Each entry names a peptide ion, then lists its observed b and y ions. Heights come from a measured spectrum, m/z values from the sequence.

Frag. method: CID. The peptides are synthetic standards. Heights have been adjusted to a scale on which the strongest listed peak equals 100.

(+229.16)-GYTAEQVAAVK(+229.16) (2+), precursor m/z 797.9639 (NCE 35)
	287.19   10 "b1"
	376.28   100 "y1"
	422.78   15 "y6++"
	450.26   29 "b2"
	475.34   51 "y2"
	546.38   59 "y3"
	551.30   33 "b3"
	617.42   95 "y4"
	622.34   29 "b4"
	716.49   47 "y5"
	751.38   61 "b5"
	844.55   39 "y6"
	879.44   72 "b6"
	973.59   31 "y7"
	978.51   72 "b7"
	1044.63   27 "y8"
	1049.55   51 "b8"
	1120.58   62 "b9"
	1145.67   30 "y9"
	1219.65   68 "b10"
	1308.74   11 "y10"

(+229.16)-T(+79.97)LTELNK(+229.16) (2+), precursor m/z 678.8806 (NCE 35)
	376.28   32 "y1"
	411.18   40 "b1"
	473.79   7 "y6++"
	490.32   41 "y2"
	524.27   6 "b2"
	603.40   70 "y3"
	625.32   4 "b3"
	732.45   46 "y4"
	754.36   21 "b4"
	833.49   65 "y5"
	867.44   18 "b5"
	946.58   100 "y6"
	981.49   12 "b6"

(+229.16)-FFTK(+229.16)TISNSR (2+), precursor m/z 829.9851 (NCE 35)
	262.15   3 "y2"
	376.19   25 "y3"
	377.24   39 "b1"
	463.23   32 "y4"
	517.81   7 "y7++"
	524.31   22 "b2"
	542.33   32 "b5++"
	568.34   10 "y8++"
	576.31   12 "y5"
	598.88   34 "b6++"
	625.35   17 "b3"
	641.87   25 "y9++"
	642.39   58 "b7++"
	677.36   38 "y6"
	699.41   69 "b8++"
	742.93   72 "b9++"
	982.61   28 "b4"
	1034.62   26 "y7"
	1083.66   21 "b5"
	1135.66   51 "y8"
	1196.74   24 "b6"
	1282.73   100 "y9"
	1283.78   46 "b7"
	1397.82   17 "b8"
	1484.85   54 "b9"

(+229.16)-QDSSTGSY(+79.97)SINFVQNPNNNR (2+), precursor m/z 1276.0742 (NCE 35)
	358.23   4 "b1"
	403.20   3 "y3"
	473.26   100 "b2"
	517.25   3 "y4"
	560.29   17 "b3"
	614.30   90 "y5"
	647.32   16 "b4"
	665.34   4 "y11++"
	728.34   67 "y6"
	748.37   22 "b5"
	805.39   13 "b6"
	856.40   62 "y7"
	892.42   11 "b7"
	955.47   43 "y8"
	1039.95   2 "y18++"
	1097.46   1 "y19++"
	1102.54   33 "y9"
	1135.45   10 "b8"
	1216.58   65 "y10"
	1222.48   18 "b9"
	1329.67   12 "y11"
	1335.57   21 "b10"
	1416.70   22 "y12"
	1449.61   21 "b11"
	1596.68   19 "b12"
	1659.73   8 "y13"
	1695.75   32 "b13"
	1746.76   6 "y14"
	1803.78   16 "y15"
	1823.81   34 "b14"
	1904.83   9 "y16"
	1937.85   35 "b15"
	1991.86   6 "y17"

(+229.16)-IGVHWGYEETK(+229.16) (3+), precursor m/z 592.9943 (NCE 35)
	318.71   28 "b4++"
	343.25   5 "b1"
	376.28   36 "y1"
	400.28   5 "b2"
	411.74   21 "b5++"
	440.26   100 "b6++"
	449.74   3 "y5++"
	477.32   57 "y2"
	478.25   23 "y6++"
	499.34   27 "b3"
	521.79   60 "b7++"
	571.29   55 "y7++"
	586.31   51 "b8++"
	606.37   54 "y3"
	636.40   94 "b4"
	639.82   4 "y8++"
	650.83   71 "b9++"
	701.35   19 "b10++"
	717.86   14 "y10++"
	735.41   47 "y4"
	822.48   3 "b5"
	879.50   3 "b6"
	898.47   22 "y5"
	955.49   34 "y6"
	1042.57   1 "b7"
	1141.57   4 "y7"

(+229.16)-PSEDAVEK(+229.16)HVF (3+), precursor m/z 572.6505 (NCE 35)
	265.15   2 "y2"
	380.24   3 "y4++"
	402.21   4 "y3"
	414.26   2 "b2"
	444.76   3 "y5++"
	494.29   2 "y6++"
	529.81   14 "y7++"
	543.30   2 "b3"
	587.33   1 "y8++"
	658.32   100 "b4"
	726.40   30 "b9++"
	729.36   11 "b5"
	759.47   2 "y4"
	828.43   5 "b6"
	888.51   3 "y5"
	957.47   4 "b7"
	987.58   2 "y6"

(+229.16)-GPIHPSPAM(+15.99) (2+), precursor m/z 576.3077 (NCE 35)
	166.05   4 "y1"
	237.09   5 "y2"
	287.19   2 "b1"
	317.70   7 "b4++"
	334.14   57 "y3"
	366.22   3 "b5++"
	384.24   1 "b2"
	409.74   11 "b6++"
	421.18   4 "y4"
	433.22   1 "y8++"
	458.27   3 "b7++"
	493.78   45 "b8++"
	497.33   18 "b3"
	518.23   60 "y5"
	634.39   100 "b4"
	655.29   5 "y6"
	731.44   3 "b5"
	768.37   1 "y7"
	818.47   41 "b6"
	986.56   5 "b8"

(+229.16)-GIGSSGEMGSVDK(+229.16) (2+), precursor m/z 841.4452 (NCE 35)
	287.19   10 "b1"
	376.28   79 "y1"
	400.28   12 "b2"
	457.30   9 "b3"
	491.30   13 "y2"
	526.27   1 "y8++"
	544.33   11 "b4"
	590.37   7 "y3"
	613.30   3 "y10++"
	631.36   10 "b5"
	677.40   8 "y4"
	688.38   7 "b6"
	734.42   24 "y5"
	817.43   42 "b7"
	865.47   29 "y6"
	948.47   19 "b8"
	994.51   5 "y7"
	1005.49   9 "b9"
	1051.53   17 "y8"
	1092.52   12 "b10"
	1138.56   14 "y9"
	1191.59   12 "b11"
	1225.59   8 "y10"
	1282.61   27 "y11"
	1306.61   100 "b12"
	1395.70   4 "y12"

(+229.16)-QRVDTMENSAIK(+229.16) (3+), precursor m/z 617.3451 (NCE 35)
	257.67   8 "b2++"
	307.20   2 "b3++"
	358.23   3 "b1"
	364.72   100 "b4++"
	376.28   55 "y1"
	415.24   9 "b5++"
	480.76   12 "b6++"
	489.36   67 "y2"
	514.33   2 "b2"
	545.28   49 "b7++"
	560.40   42 "y3"
	561.80   7 "y8++"
	602.30   38 "b8++"
	645.82   48 "b9++"
	647.43   31 "y4"
	681.34   60 "b10++"
	728.43   6 "b4"
	737.88   20 "b11++"
	746.90   8 "y11++"
	761.47   31 "y5"
	829.47   3 "b5"
	890.51   6 "y6"
	960.51   4 "b6"
	1021.55   3 "y7"
	1089.56   5 "b7"
	1122.60   25 "y8"
	1203.60   2 "b8"
	1361.67   2 "b10"
	1474.75   2 "b11"

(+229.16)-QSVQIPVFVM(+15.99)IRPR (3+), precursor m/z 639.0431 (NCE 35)
	544.33   25 "b3"
	672.39   75 "b4"
	779.45   25 "y13++"
	785.47   100 "b5"
	822.48   25 "b12++"

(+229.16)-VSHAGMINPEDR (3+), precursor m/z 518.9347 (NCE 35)
	175.12   9 "y1"
	258.62   2 "y4++"
	277.17   32 "b3++"
	290.15   26 "y2"
	312.69   19 "b4++"
	329.24   2 "b1"
	341.20   100 "b5++"
	372.19   1 "y6++"
	406.72   76 "b6++"
	416.27   10 "b2"
	419.19   4 "y3"
	437.71   1 "y7++"
	463.26   29 "b7++"
	501.74   9 "y9++"
	553.33   24 "b3"
	568.81   2 "b9++"
	613.78   4 "y11++"
	624.37   6 "b4"
	630.28   50 "y5"
	633.33   15 "b10++"
	681.39   5 "b5"
	690.84   11 "b11++"
	743.37   26 "y6"
	812.43   5 "b6"
	874.41   5 "y7"
	925.51   2 "b7"
	931.43   15 "y8"
	1002.47   4 "y9"
	1039.56   1 "b8"

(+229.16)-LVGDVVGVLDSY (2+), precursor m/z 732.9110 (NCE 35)
	269.11   6 "y2"
	343.25   1 "b1"
	384.14   5 "y3"
	442.32   2 "b2"
	497.22   30 "y4"
	596.29   4 "y5"
	614.37   2 "b4"
	653.31   20 "y6"
	713.44   18 "b5"
	752.38   13 "y7"
	812.51   39 "b6"
	869.53   13 "b7"
	968.60   100 "b8"
	1023.50   2 "y10"
	1081.68   24 "b9"
	1196.71   11 "b10"

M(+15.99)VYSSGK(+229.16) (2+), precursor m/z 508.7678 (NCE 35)
	247.11   38 "b2"
	304.18   2 "y4++"
	376.28   18 "y1"
	385.72   10 "y5++"
	410.17   80 "b3"
	433.30   67 "y2"
	435.25   7 "y6++"
	497.21   36 "b4"
	520.33   51 "y3"
	584.24   12 "b5"
	607.36   95 "y4"
	641.26   6 "b6"
	770.42   100 "y5"
	869.49   1 "y6"